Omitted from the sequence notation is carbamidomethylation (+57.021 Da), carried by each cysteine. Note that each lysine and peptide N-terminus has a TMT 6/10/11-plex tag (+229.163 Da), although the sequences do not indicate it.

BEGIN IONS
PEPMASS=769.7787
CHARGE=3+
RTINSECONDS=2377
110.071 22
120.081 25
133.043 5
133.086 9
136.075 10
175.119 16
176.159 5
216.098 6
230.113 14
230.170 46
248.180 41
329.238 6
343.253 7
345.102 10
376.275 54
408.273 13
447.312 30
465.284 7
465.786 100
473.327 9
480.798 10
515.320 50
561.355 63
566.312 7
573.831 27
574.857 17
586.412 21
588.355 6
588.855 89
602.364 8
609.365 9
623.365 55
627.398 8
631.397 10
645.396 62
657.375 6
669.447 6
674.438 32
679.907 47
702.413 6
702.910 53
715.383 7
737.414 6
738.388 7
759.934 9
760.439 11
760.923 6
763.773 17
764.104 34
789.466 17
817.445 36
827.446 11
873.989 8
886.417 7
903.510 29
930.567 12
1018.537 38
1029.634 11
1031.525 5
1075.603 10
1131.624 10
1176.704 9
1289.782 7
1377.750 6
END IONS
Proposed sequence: KVEDVFLN[Deamidated]NDINAK (confidence 98%)
PTMs: deamidation on N8
Calculated monoisotopic mass: 2306.3090 Da
Mass error: +2.3 ppm
Share of listed intensity explained: 67%
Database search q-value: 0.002
Species: Oceanidesulfovibrio marinus
Order not shown by the fragments: K1-E3
Explained peaks:
y1 376.275
y2 447.312
y3 561.355
y4 674.438
y5 789.466
y6 903.510
y7 1018.537
y8 1131.624
y8++ 566.312
y10 1377.750
b3++ 408.273
b4 930.567
b4++ 465.786
b5 1029.634
b5++ 515.320
b6 1176.704
b6++ 588.855
b7 1289.782
b7++ 645.396
b8++ 702.910
b9++ 759.934
b10++ 817.445
b11++ 873.989
y11-NH3++ 738.388
parent-H2O+++ 763.773
parent-NH3+++ 764.104
int. N[Deamidated]ND 345.102
imm. F 120.081
tag ion 230.170
b9++ M+1 760.439

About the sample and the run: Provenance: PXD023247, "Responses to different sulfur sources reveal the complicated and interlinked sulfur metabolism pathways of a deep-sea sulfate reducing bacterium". The sample was prepared from Oceanidesulfovibrio marinus. Sample details: run type: fraction series; strain: CS1; material: cells. Enzyme: trypsin. Instrument = Q Exactive Plus; fragmentation = HCD.